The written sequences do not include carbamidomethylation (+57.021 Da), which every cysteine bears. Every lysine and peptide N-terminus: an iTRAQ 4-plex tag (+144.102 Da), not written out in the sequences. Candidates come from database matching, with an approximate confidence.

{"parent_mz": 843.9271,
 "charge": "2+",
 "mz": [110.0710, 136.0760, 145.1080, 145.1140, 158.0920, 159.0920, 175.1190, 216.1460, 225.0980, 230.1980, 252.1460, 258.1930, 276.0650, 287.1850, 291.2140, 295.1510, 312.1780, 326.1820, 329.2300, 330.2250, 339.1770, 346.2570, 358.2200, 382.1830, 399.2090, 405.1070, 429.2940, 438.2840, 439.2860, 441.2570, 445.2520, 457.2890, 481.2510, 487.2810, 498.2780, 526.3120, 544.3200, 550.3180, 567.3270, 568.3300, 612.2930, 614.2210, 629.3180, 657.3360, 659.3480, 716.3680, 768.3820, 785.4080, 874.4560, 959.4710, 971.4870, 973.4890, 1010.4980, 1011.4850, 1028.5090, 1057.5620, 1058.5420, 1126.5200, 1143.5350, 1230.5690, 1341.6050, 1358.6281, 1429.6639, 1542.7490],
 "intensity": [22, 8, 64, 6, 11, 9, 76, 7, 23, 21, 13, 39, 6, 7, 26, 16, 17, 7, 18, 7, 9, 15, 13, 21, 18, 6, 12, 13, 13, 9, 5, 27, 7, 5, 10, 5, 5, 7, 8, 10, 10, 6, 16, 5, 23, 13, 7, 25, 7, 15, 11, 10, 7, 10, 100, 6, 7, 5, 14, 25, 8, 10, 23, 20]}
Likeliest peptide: LAQSN[Deamidated]GWGVMVSHR
Estimated confidence: 99%
Monoisotopic mass: 1685.8430 Da
Precursor mass error: -2.0 ppm
Explained intensity: 74%
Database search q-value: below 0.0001
Ion assignments:
110.0710 → immonium H
145.1080 → whole tag
158.0920 → y1-NH3
159.0920 → immonium W
175.1190 → y1
225.0980 → internal SH
230.1980 → a1
258.1930 → b1
295.1510 → y2-NH3
312.1780 → y2
329.2300 → b2
382.1830 → y3-NH3
399.2090 → y3
429.2940 → a3
457.2890 → b3
481.2510 → y4-NH3
498.2780 → y4
526.3120 → b4-H2O
544.3200 → b4
612.2930 → y5-NH3
629.3180 → y5
659.3480 → b5
716.3680 → b6
768.3820 → y7-NH3
785.4080 → y7
959.4710 → b8
971.4870 → y8
1010.4980 → y9-H2O
1011.4850 → y9-NH3
1028.5090 → y9
1058.5420 → b9
1143.5350 → y10
1230.5690 → y11
1341.6050 → y12-NH3
1358.6281 → y12
1429.6639 → y13

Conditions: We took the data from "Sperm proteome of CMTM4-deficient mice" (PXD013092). Taxon: Mus musculus. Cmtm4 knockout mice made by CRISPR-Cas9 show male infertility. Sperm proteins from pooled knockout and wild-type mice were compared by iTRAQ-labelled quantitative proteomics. Sample conditions: material: sperm; itraq mix: Cmtm4 knockout and wild type. Enzyme: trypsin. Run on Q Exactive.